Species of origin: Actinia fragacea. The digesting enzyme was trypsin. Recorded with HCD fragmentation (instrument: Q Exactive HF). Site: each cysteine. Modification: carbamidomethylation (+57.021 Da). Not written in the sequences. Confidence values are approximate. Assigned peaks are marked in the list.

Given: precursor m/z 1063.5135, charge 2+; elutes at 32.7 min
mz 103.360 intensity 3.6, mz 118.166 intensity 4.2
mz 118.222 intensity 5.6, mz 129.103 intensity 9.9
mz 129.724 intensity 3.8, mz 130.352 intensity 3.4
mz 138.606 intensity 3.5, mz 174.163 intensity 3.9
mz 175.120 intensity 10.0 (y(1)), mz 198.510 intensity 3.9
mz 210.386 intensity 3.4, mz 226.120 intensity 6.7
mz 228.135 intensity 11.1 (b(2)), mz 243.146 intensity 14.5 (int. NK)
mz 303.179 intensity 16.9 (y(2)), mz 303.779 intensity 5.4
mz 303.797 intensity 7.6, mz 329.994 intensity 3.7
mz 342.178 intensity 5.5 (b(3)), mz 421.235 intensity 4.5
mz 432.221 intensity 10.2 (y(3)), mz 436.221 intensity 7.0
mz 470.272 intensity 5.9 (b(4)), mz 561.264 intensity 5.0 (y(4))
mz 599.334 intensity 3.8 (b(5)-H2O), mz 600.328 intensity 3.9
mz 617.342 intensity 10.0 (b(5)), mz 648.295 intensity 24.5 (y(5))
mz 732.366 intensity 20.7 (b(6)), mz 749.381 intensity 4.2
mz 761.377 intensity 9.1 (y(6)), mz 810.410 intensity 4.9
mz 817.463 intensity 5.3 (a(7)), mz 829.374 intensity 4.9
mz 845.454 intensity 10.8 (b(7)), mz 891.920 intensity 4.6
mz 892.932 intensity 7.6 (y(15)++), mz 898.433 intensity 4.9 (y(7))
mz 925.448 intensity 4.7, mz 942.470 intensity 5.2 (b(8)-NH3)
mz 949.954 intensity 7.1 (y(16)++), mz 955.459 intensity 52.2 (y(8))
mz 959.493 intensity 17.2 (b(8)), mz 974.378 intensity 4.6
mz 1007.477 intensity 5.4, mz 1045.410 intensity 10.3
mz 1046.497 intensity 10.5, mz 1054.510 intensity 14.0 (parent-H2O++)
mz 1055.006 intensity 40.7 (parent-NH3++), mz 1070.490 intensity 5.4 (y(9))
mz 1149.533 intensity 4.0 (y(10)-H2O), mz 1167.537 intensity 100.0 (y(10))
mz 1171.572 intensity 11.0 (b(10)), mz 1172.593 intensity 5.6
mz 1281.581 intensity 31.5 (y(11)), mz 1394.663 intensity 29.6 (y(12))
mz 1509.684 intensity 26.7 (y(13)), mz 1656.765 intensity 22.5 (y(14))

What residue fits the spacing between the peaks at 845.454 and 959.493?
Peak-to-peak difference 114.039; matches asparagine (N), residue mass 114.043.

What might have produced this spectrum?
1. LNNKFDLNPDGHLSEEQR [99%]

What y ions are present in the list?
y1, y2, y3, y4, y5, y6, y7, y8, y9, y10, y11, y12, y13, y14, y15 and y16.